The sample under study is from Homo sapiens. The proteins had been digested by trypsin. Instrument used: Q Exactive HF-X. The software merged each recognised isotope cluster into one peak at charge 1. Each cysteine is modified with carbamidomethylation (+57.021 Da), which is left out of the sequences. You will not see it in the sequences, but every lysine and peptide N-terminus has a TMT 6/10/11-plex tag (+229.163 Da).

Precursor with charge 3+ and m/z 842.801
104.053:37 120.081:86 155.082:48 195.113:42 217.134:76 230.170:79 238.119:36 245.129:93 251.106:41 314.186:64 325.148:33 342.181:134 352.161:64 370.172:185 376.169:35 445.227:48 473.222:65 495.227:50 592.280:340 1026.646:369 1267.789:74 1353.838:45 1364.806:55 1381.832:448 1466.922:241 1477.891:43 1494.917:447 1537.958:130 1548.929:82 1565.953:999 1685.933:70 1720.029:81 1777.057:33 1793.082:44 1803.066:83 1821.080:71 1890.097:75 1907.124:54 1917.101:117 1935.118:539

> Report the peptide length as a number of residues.
Number of residues: 19.

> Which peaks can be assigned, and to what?
104.053 Imm-M, 120.081 Imm-F, 155.082 int(PG), 195.113 int(PP), 217.134 int(PF-CO), 230.170 intact tag, 245.129 int(PF), 251.106 y2, 342.181 int(PPF), 370.172 int(PGTN), 376.169 int(PFM), 473.222 int(PPFM), 495.227 y4, 592.280 y5, 1026.646 b5, 1267.789 b7, 1353.838 a8, 1364.806 b8-NH3, 1381.832 b8, 1466.922 a9, 1477.891 b9-NH3, 1494.917 b9, 1537.958 a10, 1548.929 b10-NH3, 1565.953 b10, 1720.029 b12, 1793.082 a13, 1803.066 b13-H2O, 1821.080 b13, 1907.124 a14, 1917.101 b14-H2O, 1935.118 b14

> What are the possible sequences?
RKPADLQNLAPGTNPPFMT
P(correct): 99%
Also possible: -